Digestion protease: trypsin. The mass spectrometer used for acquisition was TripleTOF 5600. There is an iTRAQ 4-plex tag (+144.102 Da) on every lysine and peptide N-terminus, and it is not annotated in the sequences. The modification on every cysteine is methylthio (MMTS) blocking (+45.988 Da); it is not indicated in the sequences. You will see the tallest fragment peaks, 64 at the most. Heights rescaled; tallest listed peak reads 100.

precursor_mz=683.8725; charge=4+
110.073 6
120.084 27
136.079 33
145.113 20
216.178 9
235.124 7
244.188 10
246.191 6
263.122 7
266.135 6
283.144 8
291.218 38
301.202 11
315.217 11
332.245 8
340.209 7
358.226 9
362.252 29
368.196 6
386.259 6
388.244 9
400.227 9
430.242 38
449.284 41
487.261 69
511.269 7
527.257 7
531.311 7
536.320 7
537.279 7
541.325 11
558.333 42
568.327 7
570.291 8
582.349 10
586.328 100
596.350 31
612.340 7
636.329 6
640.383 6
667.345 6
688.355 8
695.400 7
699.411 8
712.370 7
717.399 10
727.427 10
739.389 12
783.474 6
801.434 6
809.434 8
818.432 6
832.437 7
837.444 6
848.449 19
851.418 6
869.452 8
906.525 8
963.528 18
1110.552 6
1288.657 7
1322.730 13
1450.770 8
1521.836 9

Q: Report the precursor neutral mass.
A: 2731.461 Da, obtained as 4 × (m/z − 1.00728).

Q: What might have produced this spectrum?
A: VADGVVYFDTAQSKGPNVFSAK 99%

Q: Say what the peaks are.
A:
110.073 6 ?
120.084 27 ?
136.079 33 ?
145.113 20 ?
216.178 9 ?
235.124 7 ?
244.188 10 ?
246.191 6 ?
263.122 7 ?
266.135 6 ?
283.144 8 ?
291.218 38 y1
301.202 11 ?
315.217 11 b2
332.245 8 ?
340.209 7 ?
358.226 9 ?
362.252 29 y2
368.196 6 ?
386.259 6 ?
388.244 9 ?
400.227 9 ?
430.242 38 b3
449.284 41 y3
487.261 69 b4
511.269 7 ?
527.257 7 ?
531.311 7 ?
536.320 7 ?
537.279 7 ?
541.325 11 ?
558.333 42 a5
568.327 7 b5-H2O
570.291 8 ?
582.349 10 ?
586.328 100 b5
596.350 31 y4
612.340 7 ?
636.329 6 ?
640.383 6 ?
667.345 6 ?
688.355 8 ?
695.400 7 ?
699.411 8 ?
712.370 7 ?
717.399 10 y11-NH3^2
727.427 10 ?
739.389 12 ?
783.474 6 ?
801.434 6 ?
809.434 8 ?
818.432 6 ?
832.437 7 ?
837.444 6 ?
848.449 19 b7
851.418 6 ?
869.452 8 ?
906.525 8 y7
963.528 18 y8
1110.552 6 b9
1288.657 7 ?
1322.730 13 ?
1450.770 8 ?
1521.836 9 y12

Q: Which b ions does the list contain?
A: b2, b3, b4, b5, b7 and b9.

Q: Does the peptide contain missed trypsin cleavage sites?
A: 1 altogether: after K14.

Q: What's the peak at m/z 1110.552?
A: The signal at m/z 1110.552 is annotated b9: the first 9 residues (VADGVVYFD), charge 1+.